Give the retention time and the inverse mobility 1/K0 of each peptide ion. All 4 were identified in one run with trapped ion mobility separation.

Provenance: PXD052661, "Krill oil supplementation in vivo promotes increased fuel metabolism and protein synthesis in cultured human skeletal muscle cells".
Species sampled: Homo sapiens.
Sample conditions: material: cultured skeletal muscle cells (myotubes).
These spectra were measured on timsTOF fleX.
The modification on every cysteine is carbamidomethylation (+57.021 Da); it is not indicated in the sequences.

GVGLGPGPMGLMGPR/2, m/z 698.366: 35.2 min, 1/K0 0.897
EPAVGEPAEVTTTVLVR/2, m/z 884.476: 31.9 min, 1/K0 1.013
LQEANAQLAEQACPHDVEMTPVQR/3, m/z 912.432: 24.4 min, 1/K0 0.925
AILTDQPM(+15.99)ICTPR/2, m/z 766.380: 25.6 min, 1/K0 0.939